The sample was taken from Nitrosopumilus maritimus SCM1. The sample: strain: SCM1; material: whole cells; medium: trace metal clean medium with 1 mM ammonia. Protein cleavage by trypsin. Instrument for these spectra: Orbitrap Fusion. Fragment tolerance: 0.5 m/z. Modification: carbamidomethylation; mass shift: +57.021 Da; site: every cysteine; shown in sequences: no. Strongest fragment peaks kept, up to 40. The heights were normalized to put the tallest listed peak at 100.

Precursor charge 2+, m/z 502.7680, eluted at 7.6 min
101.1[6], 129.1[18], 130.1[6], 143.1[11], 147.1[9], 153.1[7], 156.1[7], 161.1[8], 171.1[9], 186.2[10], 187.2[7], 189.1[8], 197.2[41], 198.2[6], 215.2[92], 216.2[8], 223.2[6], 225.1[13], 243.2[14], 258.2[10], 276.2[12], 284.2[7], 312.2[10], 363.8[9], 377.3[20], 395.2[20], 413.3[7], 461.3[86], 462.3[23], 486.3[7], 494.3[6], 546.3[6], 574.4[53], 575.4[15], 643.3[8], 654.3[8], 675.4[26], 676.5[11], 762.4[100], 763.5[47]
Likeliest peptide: EISTLGQEK
Assignment confidence: 99%
Alternatives: none in contention
Modified residues: none
Formula: C42H73N11O17
Theoretical neutral mass: 1003.5186 Da
Precursor mass error: +2.8 ppm
Share of listed intensity explained: 70%
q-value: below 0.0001
Protein match: Beta-lactamase domain protein (Nmar_0321, A9A433)
Precursor neutral mass: 1003.521 Da
Residues whose order the peaks leave open: E1-I2, G6-Q7
Peaks accounted for:
- y1-H2O, 129.1
- y1, 147.1
- a2, 215.2
- b2-H2O, 225.1
- b2, 243.2
- y2-H2O, 258.2
- y2, 276.2
- b3-H2O, 312.2
- b4-H2O, 413.3
- y4, 461.3
- y4+i, 462.3
- y5, 574.4
- y5+i, 575.4
- y6, 675.4
- y6+i, 676.5
- y7, 762.4
- y7+i, 763.5